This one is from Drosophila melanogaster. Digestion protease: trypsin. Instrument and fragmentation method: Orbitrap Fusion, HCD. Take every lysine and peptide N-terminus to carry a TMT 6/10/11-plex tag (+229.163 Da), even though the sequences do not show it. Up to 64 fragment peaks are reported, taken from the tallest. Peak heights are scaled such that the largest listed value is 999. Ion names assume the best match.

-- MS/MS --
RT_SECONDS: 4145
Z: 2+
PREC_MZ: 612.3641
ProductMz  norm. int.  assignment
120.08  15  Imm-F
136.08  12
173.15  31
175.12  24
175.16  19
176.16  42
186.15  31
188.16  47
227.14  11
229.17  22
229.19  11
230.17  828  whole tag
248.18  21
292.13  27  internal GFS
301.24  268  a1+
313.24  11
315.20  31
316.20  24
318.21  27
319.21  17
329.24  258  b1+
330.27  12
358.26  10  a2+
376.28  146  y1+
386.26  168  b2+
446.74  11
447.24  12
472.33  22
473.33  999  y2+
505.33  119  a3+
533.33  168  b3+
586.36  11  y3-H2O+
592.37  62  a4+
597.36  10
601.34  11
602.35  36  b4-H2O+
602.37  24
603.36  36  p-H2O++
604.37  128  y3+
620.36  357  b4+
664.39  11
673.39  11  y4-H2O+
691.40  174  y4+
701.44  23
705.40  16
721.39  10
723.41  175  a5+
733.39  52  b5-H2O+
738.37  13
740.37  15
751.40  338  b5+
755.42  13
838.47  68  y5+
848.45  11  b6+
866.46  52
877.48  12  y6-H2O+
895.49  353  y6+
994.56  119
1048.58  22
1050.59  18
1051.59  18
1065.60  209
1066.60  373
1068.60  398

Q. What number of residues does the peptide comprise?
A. 7 residues in total.

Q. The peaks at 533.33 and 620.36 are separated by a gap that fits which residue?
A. Gap: 87.03 | Match: serine (S) | Residue mass: 87.03

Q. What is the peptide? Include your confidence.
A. {"VGFSMPK": "almost certain, 99%"}

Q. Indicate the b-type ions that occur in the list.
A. b1, b2, b3, b4, b5 and b6.